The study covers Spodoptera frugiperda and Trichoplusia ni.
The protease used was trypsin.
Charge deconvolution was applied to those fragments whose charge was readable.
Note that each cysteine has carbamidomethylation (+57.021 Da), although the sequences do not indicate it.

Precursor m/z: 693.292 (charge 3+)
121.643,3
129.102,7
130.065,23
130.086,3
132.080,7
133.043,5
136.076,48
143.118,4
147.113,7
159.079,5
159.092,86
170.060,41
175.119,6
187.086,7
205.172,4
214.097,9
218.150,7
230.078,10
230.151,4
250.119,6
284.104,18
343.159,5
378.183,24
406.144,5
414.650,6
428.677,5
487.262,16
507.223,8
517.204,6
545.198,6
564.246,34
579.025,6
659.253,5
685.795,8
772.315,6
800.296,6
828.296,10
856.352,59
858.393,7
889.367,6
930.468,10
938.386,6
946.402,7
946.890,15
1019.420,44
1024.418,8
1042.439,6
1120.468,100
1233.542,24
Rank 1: WNYEDHITYYEGECAK
Assignment confidence: 0.99
Other contenders: nothing close
Chemical formula: C93H124N22O31S | Share of listed intensity explained: 70% | Cleavages seen: 12 of 15 | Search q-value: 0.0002 | Taxon: Trichoplusia ni | Neutral mass: 2076.854 Da
Peak annotations:
y9 1120.468
imm W 159.092
y7 856.352
imm Y 136.076
y8 1019.420
y5 564.246
y3 378.183
y10 1233.542
b2-NH3 284.104
b6-NH3 828.296
y4 507.223
y11++ 685.795
y15++ 946.402
y1 147.113
y2 218.150
y1-H2O 129.102
b8-NH3 1042.439
y14++ 889.367
int(YEDH) 545.198
b6-NH3++ 414.650
y7++ 428.677
imm C(cam) 133.043
y1-NH3 130.086